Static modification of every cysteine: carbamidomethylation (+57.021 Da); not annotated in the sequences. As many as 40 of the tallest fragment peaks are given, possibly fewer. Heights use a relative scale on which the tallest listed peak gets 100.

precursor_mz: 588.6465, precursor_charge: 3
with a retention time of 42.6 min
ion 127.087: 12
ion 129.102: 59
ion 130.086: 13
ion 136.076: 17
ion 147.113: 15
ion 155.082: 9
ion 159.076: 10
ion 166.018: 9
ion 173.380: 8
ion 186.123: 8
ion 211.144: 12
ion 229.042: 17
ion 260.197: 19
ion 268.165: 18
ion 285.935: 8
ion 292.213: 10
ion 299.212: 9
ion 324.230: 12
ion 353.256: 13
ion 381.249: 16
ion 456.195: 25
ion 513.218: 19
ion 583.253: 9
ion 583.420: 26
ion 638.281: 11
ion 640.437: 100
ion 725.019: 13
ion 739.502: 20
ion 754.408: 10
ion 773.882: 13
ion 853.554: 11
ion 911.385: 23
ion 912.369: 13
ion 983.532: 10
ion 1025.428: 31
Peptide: KHNEETGDNVGPLIIK
Probability: 90%
Mass error: -2.1 ppm
Cleavages seen: 7 of 15
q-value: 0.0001
Protein match: CDGSH iron-sulfur domain-containing protein 1 (CISD1, Q9NZ45)
Location: 89-104
Taxon: Homo sapiens
Observed mass: 1762.918 Da
Labelled peaks:
ion 127.087: 12 [int GP-CO]
ion 129.102: 59 [y1-H2O]
ion 130.086: 13 [y1-NH3]
ion 136.076: 17 [none]
ion 147.113: 15 [y1]
ion 155.082: 9 [int GP]
ion 159.076: 10 [int TG]
ion 166.018: 9 [none]
ion 173.380: 8 [none]
ion 186.123: 8 [none]
ion 211.144: 12 [int PL]
ion 229.042: 17 [none]
ion 260.197: 19 [y2]
ion 268.165: 18 [int GPL]
ion 285.935: 8 [none]
ion 292.213: 10 [y5²⁺]
ion 299.212: 9 [none]
ion 324.230: 12 [int PLI]
ion 353.256: 13 [none]
ion 381.249: 16 [int GPLI]
ion 456.195: 25 [b8²⁺]
ion 513.218: 19 [b9²⁺]
ion 583.253: 9 [none]
ion 583.420: 26 [y5]
ion 638.281: 11 [b5]
ion 640.437: 100 [y6]
ion 725.019: 13 [none]
ion 739.502: 20 [y7]
ion 754.408: 10 [none]
ion 773.882: 13 [none]
ion 853.554: 11 [y8]
ion 911.385: 23 [b8]
ion 912.369: 13 [none]
ion 983.532: 10 [none]
ion 1025.428: 31 [b9]

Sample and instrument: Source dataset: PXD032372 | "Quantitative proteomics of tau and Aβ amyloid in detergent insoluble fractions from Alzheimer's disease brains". This sample is of Homo sapiens origin. For digestion, Lys-N was used. Tandem mass spectra were obtained on Orbitrap Eclipse by means of HCD fragmentation.